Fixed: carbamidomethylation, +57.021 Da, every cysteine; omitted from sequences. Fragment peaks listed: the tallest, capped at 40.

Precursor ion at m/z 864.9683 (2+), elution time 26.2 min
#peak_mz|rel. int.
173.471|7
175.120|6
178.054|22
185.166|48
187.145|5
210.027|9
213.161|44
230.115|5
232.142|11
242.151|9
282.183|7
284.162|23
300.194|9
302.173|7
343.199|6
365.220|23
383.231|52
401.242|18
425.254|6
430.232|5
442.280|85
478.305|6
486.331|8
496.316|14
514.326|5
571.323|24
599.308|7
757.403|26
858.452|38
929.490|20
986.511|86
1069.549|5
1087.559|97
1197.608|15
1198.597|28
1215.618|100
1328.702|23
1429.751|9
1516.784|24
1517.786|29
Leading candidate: VISTIQTGATWEPLGR [firm, 99%]
Chemical formula: C77H125N21O24; Calculated monoisotopic mass: 1727.9206 Da; Mass error: +0.8 ppm; Matched intensity: 93%; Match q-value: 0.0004
Fragment annotation:
- y11, 1215.618
- y10, 1087.559
- y9, 986.511
- y4, 442.280
- b4-H2O, 383.231
- a2, 185.166
- b2, 213.161
- y7, 858.452
- y14 13C, 1517.786
- y11-NH3, 1198.597
- y6, 757.403
- y5, 571.323
- y14, 1516.784
- y12, 1328.702
- internal IST-H2O, 284.162
- y8, 929.490
- b4, 401.242
- y11-H2O, 1197.608
- b5-H2O, 496.316
- y2, 232.142
- internal IQ, 242.151
- y13, 1429.751
- b3, 300.194
- a5, 486.331
- b3-H2O, 282.183
- y11-H2O 2+, 599.308
- internal IST, 302.173
- y4-NH3, 425.254
- internal TIQ, 343.199
- y1, 175.120
- internal QT, 230.115
- b5, 514.326
- internal STIQ, 430.232
- y10-H2O, 1069.549

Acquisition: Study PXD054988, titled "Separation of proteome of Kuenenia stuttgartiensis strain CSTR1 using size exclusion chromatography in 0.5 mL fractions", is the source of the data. The sample originates from Candidatus Kuenenia stuttgartensis. Conditions of this sample: run type: fraction series; strain: CSTR1; material: cell extract; extract: size exclusion fraction F18 (0.5 mL); fraction: F18. Cleavage enzyme: trypsin. Which instrument and fragmentation? Orbitrap Fusion and HCD.